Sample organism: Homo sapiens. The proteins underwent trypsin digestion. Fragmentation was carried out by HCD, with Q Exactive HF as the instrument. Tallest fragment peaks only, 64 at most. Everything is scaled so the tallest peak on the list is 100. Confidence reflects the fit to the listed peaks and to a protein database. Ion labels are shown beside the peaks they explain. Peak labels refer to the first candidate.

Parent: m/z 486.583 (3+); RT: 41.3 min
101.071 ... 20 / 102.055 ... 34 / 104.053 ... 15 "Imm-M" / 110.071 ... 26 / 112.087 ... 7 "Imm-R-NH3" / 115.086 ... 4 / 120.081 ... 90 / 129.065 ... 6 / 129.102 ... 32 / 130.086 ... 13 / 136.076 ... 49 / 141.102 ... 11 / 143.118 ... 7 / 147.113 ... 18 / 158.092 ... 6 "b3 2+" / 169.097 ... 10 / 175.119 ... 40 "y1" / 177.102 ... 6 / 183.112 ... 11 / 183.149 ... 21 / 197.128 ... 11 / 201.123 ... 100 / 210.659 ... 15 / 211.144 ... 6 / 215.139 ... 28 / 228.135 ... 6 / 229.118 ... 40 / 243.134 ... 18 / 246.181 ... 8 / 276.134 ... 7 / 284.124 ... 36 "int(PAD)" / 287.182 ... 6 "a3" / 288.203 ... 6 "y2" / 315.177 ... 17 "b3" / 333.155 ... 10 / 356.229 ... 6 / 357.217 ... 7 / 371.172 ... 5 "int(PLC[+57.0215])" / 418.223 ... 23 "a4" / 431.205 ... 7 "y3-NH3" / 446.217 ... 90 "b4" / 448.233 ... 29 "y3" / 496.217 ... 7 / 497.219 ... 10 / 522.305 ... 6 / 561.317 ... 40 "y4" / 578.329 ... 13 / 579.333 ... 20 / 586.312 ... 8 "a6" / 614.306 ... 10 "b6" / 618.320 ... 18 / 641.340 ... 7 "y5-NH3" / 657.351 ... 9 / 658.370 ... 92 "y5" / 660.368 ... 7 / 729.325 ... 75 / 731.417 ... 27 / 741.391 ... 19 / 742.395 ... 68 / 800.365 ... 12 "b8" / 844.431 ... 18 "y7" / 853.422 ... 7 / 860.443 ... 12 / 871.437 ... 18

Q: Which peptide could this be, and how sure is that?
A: RSAMPADAPLC[+57.0215]LR
Estimated confidence: 0.99

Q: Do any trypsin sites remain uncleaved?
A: Yes: after R1 (1 in all).